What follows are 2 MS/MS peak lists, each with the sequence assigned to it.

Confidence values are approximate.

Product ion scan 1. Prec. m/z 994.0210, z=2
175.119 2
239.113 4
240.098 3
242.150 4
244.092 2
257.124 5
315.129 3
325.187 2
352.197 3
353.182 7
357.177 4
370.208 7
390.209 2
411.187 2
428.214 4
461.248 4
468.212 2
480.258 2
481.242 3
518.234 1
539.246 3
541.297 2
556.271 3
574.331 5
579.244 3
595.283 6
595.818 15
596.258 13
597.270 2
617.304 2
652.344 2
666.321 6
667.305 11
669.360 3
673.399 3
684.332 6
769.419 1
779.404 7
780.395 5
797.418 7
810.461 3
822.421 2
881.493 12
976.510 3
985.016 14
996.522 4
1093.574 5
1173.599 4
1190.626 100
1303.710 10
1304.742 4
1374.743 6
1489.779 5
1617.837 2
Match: QQLQDALPPDAHVLASQR (confident, 99%)
PTMs: none; Order not fixed by the main ion series: S16-Q17
Interpreted peaks: 1190.626: y11, 595.818: y11^2, 985.016: parent-H2O^2, 881.493: y8, 667.305: b6-NH3, 1303.710: y12, 370.208: b3, 353.182: b3-NH3, 779.404: b7-H2O, 797.418: b7, 1374.743: y13, 595.283: b5-H2O, 666.321: b6-H2O, 684.332: b6, 1489.779: y14, 780.395: b7-NH3, 257.124: b2, 1093.574: y10, 574.331: y5, 357.177: LQD internal, 242.150: QL internal, 428.214: LQDA internal, 461.248: y4, 1173.599: y11-NH3, 996.522: y9, 239.113: b2-H2O, 673.399: y6, 240.098: b2-NH3, 481.242: b4-NH3, 315.129: QDA internal, 810.461: y7, 352.197: b3-H2O, 480.258: b4-H2O, 390.209: y3, 244.092: QD internal, 1617.837: y15, 175.119: y1, 617.304: PPDAHV internal, 769.419: a7, 518.234: PPDAH internal

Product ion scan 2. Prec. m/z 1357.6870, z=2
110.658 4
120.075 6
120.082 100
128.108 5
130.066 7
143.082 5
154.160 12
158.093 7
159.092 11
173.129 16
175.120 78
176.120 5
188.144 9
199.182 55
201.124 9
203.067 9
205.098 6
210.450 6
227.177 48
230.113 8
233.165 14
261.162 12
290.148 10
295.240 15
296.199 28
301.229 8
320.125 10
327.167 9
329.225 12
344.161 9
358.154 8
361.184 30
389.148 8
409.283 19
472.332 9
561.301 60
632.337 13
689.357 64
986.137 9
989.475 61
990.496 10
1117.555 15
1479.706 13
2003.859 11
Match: LLLFGDSITQFSFQQGGWGASLADR (probable, 90%)
PTMs: none; Order not fixed by the main ion series: L3-F11, S12-Q14, G16-W18, S21-L22
Interpreted peaks: 120.082: Imm-F, 175.120: y1, 689.357: y7, 989.475: y10, 561.301: y5, 199.182: a2, 227.177: b2, 361.184: y3, 173.129: SI-CO internal, 1117.555: y11, 233.165: LF-CO internal, 632.337: y6, 1479.706: y14, 261.162: LF internal, 159.092: Imm-W, 290.148: y2, 320.125: FGD internal, 201.124: SI internal, 203.067: DS internal, 344.161: y3-NH3, 230.113: TQ internal, 358.154: GGWG internal, 158.093: y1-NH3, 205.098: FG internal

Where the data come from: Species: Homo sapiens. Peptides were generated by digestion with trypsin. Fragmentation = HCD.